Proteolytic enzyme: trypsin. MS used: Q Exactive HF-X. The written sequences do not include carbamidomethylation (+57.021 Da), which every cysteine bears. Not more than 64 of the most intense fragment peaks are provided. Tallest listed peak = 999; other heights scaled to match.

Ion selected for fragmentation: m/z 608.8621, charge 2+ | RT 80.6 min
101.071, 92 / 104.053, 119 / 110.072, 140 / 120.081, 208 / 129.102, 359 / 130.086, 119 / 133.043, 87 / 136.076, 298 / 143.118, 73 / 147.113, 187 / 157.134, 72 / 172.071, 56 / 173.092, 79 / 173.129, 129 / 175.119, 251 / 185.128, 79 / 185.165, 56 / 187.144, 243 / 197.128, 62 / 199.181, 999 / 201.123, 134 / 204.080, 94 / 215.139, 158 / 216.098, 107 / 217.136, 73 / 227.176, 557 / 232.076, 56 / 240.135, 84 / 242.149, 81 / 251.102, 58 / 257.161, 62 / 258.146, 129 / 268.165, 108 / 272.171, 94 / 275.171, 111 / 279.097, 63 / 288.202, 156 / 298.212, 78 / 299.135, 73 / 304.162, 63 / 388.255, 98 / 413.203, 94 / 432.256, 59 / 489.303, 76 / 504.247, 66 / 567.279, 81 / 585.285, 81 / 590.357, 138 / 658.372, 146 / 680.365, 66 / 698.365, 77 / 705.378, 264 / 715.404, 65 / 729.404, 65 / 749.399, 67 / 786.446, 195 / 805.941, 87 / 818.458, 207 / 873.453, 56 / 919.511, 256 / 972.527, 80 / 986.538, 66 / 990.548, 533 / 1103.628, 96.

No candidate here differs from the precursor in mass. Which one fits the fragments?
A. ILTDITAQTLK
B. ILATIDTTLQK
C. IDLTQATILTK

B, ILATIDTTLQK. Matches (b and y ions) = 5 for A, 12 for B and 2 for C.

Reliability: confident, 99%
Fragment ions: immonium Q = 101.07; y1-H2O = 129.10; y1-NH3 = 130.09; y1 = 147.11; internal-LA-CO = 157.13; internal-AT = 173.09; internal-LA = 185.13; internal-TI-CO = 187.14; internal-TI-H2O = 197.13; a2 = 199.18; internal-TI = 215.14; b2 = 227.18; internal-LQ = 242.15; y2-H2O = 257.16; y2-NH3 = 258.15; y2 = 275.17; b3 = 298.21; y3 = 388.26; y4 = 489.30; y5 = 590.36; y6 = 705.38; y7 = 818.46; y8 = 919.51; y9-H2O = 972.53; y9 = 990.55; y10 = 1103.63